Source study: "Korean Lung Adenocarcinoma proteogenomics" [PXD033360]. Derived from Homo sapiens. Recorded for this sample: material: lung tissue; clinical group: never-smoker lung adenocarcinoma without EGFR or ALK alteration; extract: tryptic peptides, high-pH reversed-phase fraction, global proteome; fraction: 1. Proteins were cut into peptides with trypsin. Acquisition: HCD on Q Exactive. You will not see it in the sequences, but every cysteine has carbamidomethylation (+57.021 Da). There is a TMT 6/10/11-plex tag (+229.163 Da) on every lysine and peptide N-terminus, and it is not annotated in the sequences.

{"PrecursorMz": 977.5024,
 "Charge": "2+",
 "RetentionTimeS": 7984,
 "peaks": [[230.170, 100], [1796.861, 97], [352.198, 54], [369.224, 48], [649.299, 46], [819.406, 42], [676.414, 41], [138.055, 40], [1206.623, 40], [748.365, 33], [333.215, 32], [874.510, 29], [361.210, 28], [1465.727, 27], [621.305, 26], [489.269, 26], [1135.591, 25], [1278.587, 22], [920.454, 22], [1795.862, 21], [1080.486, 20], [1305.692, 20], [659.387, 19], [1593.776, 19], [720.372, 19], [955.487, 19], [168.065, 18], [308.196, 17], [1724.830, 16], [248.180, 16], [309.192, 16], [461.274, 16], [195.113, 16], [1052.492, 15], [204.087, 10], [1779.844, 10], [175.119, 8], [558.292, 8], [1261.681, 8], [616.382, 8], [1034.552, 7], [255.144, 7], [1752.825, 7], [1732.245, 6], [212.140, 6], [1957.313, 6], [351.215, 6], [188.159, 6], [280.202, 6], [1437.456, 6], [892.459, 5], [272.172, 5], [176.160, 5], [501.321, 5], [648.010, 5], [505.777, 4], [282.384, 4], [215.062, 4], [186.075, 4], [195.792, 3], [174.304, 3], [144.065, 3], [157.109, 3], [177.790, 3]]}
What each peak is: 175.119: y1, 272.172: y2, 369.224: y3, 676.414: y6, 874.510: y8, 1034.552: y9, 1135.591: y10, 1206.623: y11, 1305.692: y12, 1465.727: y13, 1593.776: y14, 361.210: b1, 489.269: b2, 649.299: b3, 748.365: b4, 819.406: b5, 920.454: b6, 1080.486: b7, 1278.587: b9, 157.109: y1-H2O, 255.144: y2-NH3, 351.215: y3-H2O, 352.198: y3-NH3, 659.387: y6-NH3, 333.215: a1, 461.274: a2, 621.305: a3, 720.372: a4, 892.459: a6, 1052.492: a7, 195.113: int PP, 308.196: int PPL, 230.170: intact tag
Hits:
  MQCVATCPTPPLPPR | 0.99
Mods: only the fixed ones
Elemental formula: C81[13C]4H141N22[15N]O23S3
Precursor error: +3.3 ppm
Explained intensity: 69%
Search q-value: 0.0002
Source protein: Mucin-5AC (MUC5AC, P98088)
Residues: 1222-1236
Species: Homo sapiens
Neutral mass: 1952.990 Da
Order taken from the database: P8-T9, P10-L12